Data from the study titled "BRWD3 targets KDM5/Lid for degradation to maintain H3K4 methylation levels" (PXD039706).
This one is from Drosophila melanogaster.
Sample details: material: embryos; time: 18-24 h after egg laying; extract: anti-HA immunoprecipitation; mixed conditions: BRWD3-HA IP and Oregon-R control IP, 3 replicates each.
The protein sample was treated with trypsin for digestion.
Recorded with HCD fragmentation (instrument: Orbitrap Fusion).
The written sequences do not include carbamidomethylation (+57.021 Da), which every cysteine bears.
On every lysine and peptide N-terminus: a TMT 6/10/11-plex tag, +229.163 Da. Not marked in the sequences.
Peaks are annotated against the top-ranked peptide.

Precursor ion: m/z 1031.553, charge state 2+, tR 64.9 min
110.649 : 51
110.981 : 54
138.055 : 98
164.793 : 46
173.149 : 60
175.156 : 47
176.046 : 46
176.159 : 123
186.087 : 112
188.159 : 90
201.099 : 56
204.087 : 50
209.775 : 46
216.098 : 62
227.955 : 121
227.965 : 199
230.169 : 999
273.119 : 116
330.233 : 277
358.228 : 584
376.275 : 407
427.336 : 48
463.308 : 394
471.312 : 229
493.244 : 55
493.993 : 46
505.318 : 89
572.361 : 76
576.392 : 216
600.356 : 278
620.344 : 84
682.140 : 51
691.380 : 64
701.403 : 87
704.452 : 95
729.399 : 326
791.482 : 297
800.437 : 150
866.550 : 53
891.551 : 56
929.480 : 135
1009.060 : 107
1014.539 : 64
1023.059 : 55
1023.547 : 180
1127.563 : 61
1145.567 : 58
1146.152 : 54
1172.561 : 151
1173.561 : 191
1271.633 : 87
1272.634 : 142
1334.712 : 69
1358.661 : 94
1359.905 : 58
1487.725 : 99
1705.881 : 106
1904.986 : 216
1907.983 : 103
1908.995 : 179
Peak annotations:
* 216.098 = internal-SQ
* 230.169 = intact tag
* 330.233 = a1
* 358.228 = b1
* 376.275 = y1
* 463.308 = y2
* 471.312 = b2
* 572.361 = a3
* 576.392 = y3
* 600.356 = b3
* 701.403 = a4
* 704.452 = y4
* 729.399 = b4
* 791.482 = y5
* 800.437 = b5
* 929.480 = b6
* 1172.561 = b8
* 1173.561 = b8 M+1
* 1271.633 = b9
* 1358.661 = b10
Rank 1: QLEEAES[Formyl]QVSQLSK
Posterior probability: 90%
Not ruled out: none in contention
Mods: formylation on S7
Formula: C82[13C]8H150N20[15N]2O32
Matched intensity: 60%
Cleavages seen: 12 of 13
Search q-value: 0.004